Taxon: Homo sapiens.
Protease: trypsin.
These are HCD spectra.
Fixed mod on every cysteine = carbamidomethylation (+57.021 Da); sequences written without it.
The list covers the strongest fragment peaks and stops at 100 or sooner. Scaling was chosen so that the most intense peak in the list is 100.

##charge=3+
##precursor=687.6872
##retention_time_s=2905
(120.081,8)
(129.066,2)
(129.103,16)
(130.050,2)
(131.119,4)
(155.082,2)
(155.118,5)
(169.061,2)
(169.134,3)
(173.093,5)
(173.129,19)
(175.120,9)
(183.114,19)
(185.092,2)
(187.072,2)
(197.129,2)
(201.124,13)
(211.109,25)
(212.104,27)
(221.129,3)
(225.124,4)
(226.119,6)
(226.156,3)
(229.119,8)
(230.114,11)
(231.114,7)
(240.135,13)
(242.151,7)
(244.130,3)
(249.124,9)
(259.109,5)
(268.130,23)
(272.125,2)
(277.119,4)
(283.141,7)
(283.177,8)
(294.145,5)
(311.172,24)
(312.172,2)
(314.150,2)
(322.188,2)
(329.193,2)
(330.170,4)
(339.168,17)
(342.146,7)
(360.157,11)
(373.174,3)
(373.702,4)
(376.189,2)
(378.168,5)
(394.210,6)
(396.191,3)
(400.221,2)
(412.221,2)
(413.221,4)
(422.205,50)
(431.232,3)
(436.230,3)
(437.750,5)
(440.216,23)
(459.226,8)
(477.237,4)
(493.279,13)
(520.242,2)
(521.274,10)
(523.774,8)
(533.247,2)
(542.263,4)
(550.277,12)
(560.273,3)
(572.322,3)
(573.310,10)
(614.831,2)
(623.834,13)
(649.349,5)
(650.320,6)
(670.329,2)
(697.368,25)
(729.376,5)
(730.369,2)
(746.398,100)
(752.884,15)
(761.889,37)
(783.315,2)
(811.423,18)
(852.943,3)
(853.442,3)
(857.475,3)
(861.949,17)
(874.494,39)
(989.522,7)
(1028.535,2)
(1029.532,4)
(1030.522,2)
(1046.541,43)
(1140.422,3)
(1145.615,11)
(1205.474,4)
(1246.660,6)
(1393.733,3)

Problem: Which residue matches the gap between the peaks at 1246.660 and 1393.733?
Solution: Gap 147.073: phenylalanine (F), residue mass 147.068.

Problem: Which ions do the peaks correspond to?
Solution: 120.081 Imm-F; 129.066 int(GA); 155.082 int(AT-H2O); 169.134 int(PV-CO); 173.093 int(AT); 173.129 int(TV-CO); 175.120 y1; 183.114 a2; 197.129 int(PV); 201.124 int(TV); 211.109 b2; 212.104 int(GAT-H2O); 221.129 int(FT-CO); 226.156 int(KP); 229.119 int(VE); 230.114 int(GAT); 231.114 int(FT-H2O); 240.135 a3; 244.130 int(DK); 249.124 int(FT); 259.109 int(EF-H2O); 268.130 b3; 272.125 int(VGD); 277.119 int(EF); 311.172 a4; 322.188 y2; 330.170 int(TVE); 339.168 b4; 360.157 int(EFT-H2O); 373.174 int(TVGD); 373.702 y6^2; 376.189 int(VEF); 378.168 int(EFT); 400.221 int(VGDK); 412.221 a5; 422.205 b5-H2O; 436.230 y3; 437.750 y7^2; 440.216 b5; 477.237 int(TVEF); 521.274 b6-H2O; 523.774 y9^2; 533.247 y4-NH3; 550.277 y4; 573.310 y10^2; 614.831 y11-H2O^2; 623.834 y11^2; 649.349 y5; 650.320 b7-H2O; 697.368 y12^2; 729.376 y6-NH3; 746.398 y6; 752.884 y13-H2O^2; 761.889 y13^2; 811.423 y14^2; 852.943 y15-H2O^2; 853.442 y15-NH3^2; 861.949 y15^2; 874.494 y7; 989.522 y8; 1028.535 y9-H2O; 1046.541 y9; 1145.615 y10; 1246.660 y11; 1393.733 y12

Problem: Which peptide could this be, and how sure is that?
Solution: (-17.03)-QVGATVEFTVGDKPVNNFR (prob. 0.99)

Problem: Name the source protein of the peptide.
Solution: Protein unc-119 homolog A (UNC119, Q13432), residues 142 to 160.